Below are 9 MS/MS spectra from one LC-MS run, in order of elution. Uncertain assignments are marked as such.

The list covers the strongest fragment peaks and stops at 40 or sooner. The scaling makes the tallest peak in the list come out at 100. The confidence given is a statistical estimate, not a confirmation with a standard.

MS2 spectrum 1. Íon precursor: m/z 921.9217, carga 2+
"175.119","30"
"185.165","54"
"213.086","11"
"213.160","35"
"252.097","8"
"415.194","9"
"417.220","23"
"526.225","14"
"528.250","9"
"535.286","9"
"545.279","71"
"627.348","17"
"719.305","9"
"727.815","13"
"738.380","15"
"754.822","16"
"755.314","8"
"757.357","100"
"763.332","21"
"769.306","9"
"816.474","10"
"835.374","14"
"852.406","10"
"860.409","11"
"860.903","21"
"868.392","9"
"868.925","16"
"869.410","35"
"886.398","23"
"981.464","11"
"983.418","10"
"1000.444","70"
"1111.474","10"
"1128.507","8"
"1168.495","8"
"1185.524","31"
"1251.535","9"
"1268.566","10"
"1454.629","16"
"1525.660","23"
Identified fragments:
y1: 175.119
y4: 417.220
y5: 545.279
y7: 757.357
y8: 886.398
y9: 1000.444
y10: 1128.507
y11: 1185.524
b2: 213.160
y5-NH3: 528.250
y8-H2O: 868.392
y9-NH3: 983.418
y10-NH3: 1111.474
y11-NH3: 1168.495
a2: 185.165
int(PD): 213.086
Rank 1: LVAGEM(cam)GQNEPDQGGQR - 40%; else (cam)-LVAGEMGQNEPDQGGQR - 10%; else LVAGE(cam)MGQNEPDQGGQR - 10%; else anything else - 40%
Localization is not certain.
Measured neutral mass: 1841.829 Da

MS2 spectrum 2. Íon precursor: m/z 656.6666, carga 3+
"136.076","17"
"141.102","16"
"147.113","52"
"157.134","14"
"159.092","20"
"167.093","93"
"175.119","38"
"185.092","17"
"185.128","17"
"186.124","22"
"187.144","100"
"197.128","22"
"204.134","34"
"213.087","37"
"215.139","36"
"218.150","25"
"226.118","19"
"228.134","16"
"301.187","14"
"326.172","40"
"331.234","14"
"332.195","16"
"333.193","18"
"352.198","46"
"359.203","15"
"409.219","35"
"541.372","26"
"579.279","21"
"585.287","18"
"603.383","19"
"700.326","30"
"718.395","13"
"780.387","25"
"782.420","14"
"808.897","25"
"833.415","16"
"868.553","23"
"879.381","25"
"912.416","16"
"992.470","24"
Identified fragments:
y1: 147.113
y2: 333.193
y5: 718.395
y6: 833.415
y13^2+: 780.387
y14^3+: 585.287
b2: 215.139
b3: 409.219
b2-H2O: 197.128
a2: 187.144
int(PDL): 326.172
Imm-W: 159.092
Rank 1: TLH(cam)PDLGTDKDKEQWK - 20%; else (cam)-TLHPDLGTDKDKEQWK - 5%; else TLHPDLGTDK(cam)DKEQWK - 5%; else anything else - 70%
Localization is not certain.
Measured neutral mass: 1966.978 Da

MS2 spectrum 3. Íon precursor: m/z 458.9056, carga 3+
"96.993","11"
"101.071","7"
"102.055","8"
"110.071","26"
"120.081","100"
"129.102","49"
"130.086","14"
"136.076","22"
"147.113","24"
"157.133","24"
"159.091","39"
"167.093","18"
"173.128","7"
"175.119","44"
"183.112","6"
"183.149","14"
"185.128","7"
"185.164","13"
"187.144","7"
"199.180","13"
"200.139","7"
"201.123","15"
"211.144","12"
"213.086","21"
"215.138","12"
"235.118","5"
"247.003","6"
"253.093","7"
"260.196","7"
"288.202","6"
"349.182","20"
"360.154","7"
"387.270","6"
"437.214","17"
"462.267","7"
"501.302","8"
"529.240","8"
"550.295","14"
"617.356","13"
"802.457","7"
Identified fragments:
y1: 175.119
y3: 349.182
y4: 462.267
b3: 437.214
b4: 550.295
a1: 167.093
Imm-E: 102.055
Imm-H: 110.071
Imm-F: 120.081
Rank 1: (cam)-HIEIFTDLSSR - 65%; else H(cam)IEIFTDLSSR - 5%; else anything else - 30%
Localization is not certain.
Measured neutral mass: 1373.695 Da

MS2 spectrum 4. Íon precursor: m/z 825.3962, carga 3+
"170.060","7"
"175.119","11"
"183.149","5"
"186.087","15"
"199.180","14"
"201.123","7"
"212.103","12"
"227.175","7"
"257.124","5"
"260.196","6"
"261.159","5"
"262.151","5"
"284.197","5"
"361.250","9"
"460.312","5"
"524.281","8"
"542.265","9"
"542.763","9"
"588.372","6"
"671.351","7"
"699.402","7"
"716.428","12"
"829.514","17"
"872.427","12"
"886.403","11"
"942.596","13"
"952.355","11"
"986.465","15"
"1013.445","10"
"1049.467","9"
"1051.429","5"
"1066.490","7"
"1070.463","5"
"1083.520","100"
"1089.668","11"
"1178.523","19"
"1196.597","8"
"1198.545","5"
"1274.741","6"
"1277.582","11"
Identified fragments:
y1: 175.119
y2: 262.151
y4: 524.281
y5: 671.351
y7: 872.427
y8: 986.465
y9: 1083.520
y9^2+: 542.265
y10: 1196.597
y18^2+: 1066.490
b2: 227.175
b8: 886.403
b9: 1049.467
b10: 1178.523
b11: 1277.582
a2: 199.180
int(PN): 212.103
y9^2+ isotope: 542.763
Rank 1: IIDKEGDDYEVIPNSNFYVSR with an M+1 precursor - 80%; else anything else - 20%
Measured neutral mass: 2473.167 Da (M+1 peak)

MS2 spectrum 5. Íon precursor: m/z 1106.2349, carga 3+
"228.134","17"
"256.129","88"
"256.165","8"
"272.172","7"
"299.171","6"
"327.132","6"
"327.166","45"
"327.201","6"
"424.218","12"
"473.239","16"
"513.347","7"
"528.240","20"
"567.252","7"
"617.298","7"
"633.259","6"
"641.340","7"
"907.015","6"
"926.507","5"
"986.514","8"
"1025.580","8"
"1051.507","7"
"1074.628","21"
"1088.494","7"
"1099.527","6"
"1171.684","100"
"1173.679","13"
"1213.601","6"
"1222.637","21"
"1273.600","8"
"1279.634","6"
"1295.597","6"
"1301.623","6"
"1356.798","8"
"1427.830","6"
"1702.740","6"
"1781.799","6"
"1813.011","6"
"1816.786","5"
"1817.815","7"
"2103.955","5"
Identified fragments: none
Rank 1: not identified
Measured neutral mass: 3315.683 Da

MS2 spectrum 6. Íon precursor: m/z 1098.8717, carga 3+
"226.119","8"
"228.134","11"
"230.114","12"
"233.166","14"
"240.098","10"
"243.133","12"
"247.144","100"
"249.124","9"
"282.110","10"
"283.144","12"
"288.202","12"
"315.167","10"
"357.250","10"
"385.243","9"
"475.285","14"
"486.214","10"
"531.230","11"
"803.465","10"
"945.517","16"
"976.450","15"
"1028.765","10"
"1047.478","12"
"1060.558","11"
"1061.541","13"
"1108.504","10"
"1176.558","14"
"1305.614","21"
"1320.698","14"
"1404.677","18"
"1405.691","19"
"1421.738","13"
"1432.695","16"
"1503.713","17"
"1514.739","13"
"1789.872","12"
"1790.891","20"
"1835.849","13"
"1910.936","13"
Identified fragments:
y2: 288.202
y10: 1061.541
y11: 1176.558
y12: 1305.614
y13: 1404.677
y17: 1789.872
b3: 315.167
b12: 1432.695
b13: 1503.713
y13 isotope: 1405.691
Rank 1: NSLADIFEEREQANTAVVEDGSDC(cam)LAAVLR with an M+2 precursor - 85%; else anything else - 15%
From protein: Microtubule-actin cross-linking factor 1, isoforms 6/7 (MACF1, O94854)
Measured neutral mass: 3293.593 Da (M+2 peak)

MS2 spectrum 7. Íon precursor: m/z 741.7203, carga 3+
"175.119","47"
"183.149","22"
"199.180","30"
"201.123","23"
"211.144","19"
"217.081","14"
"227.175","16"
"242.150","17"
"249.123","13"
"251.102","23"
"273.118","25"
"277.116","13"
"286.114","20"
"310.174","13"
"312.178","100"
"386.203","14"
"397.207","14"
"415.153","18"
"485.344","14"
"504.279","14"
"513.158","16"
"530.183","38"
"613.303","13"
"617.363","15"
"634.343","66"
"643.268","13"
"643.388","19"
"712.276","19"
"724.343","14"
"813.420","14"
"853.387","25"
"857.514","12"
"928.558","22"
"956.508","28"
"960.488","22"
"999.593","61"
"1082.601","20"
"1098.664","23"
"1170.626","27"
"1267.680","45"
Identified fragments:
y1: 175.119
y2: 312.178
y5: 613.303
y7: 813.420
y8: 960.488
y10: 1170.626
y11: 1267.680
y11^2+: 634.343
b2: 286.114
b3: 415.153
b4: 530.183
b5: 643.268
b4-NH3: 513.158
int(IP-CO): 183.149
int(II-CO): 199.180
int(IS): 201.123
int(IP): 211.144
int(II): 227.175
int(FT): 249.123
Rank 1: (cam)-NNEDISIIPPLFTVSVDHR - 70%; else anything else - 30%
Measured neutral mass: 2222.139 Da

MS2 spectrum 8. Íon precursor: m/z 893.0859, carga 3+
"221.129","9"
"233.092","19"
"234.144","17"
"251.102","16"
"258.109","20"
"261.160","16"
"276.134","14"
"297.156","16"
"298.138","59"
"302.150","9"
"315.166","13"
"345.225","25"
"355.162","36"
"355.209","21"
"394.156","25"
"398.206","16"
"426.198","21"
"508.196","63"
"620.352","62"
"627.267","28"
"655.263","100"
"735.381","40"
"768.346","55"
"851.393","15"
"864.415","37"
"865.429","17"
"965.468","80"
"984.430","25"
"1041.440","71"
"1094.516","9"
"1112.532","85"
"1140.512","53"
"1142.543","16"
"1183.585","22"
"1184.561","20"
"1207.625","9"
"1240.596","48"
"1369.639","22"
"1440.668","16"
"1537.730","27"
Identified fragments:
y3: 345.225
y5: 620.352
y6: 735.381
y7: 864.415
y8: 965.468
y9: 1112.532
y10: 1183.585
y11: 1240.596
y12: 1369.639
y13: 1440.668
y14: 1537.730
y21^2+: 1142.543
b3: 394.156
b4: 508.196
b5: 655.263
b6: 768.346
b8: 984.430
b9: 1041.440
b10: 1140.512
y9-H2O: 1094.516
b7-H2O: 851.393
b7-H2O^2+: 426.198
a5: 627.267
int(AEG): 258.109
int(FL): 261.160
int(FQ): 276.134
int(PAE): 298.138
int(PAEG): 355.162
Rank 1: C(pyrocam)LHNFLTDGVPAEGAFTEDFQGLR - 70%; else anything else - 30%
Measured neutral mass: 2676.236 Da

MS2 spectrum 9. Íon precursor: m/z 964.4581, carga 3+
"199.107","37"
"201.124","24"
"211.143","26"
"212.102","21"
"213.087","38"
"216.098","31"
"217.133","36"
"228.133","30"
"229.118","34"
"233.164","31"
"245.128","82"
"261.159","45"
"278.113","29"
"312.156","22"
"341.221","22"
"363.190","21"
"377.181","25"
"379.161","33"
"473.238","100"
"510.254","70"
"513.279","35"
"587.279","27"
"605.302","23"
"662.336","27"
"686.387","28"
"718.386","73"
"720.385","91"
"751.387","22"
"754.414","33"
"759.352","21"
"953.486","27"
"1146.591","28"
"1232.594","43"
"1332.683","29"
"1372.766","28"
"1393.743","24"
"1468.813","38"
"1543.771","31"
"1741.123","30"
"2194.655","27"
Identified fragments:
y4^2+: 261.159
y12: 1393.743
b2: 229.118
a2: 201.124
Rank 1: DLPATSPETFN(deam)YC(cam)TPVLSC(cam)SKVM(ox)KK with an M+1 precursor - 30%; else DLPATSPETFNYC(cam)TPVLSC(cam)SKVM(ox)KK with an M+2 precursor - 5%; else anything else - 65%
The 1 Da shift has two readings: isotope or deamidation.
Measured neutral mass: 2890.352 Da (M+1 peak)

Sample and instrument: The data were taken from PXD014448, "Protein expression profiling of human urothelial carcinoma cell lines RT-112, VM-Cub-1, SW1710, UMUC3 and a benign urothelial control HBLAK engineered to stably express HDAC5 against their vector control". Sampled organism(s): Homo sapiens. Experimental condition: strain: SW1710; material: cultured cells; genotype: empty vector control; health: urothelial carcinoma; medium: DMEM GlutaMAX with 10% fetal calf serum. Digestion: trypsin. The instrument was Q Exactive, and the fragmentation method was HCD.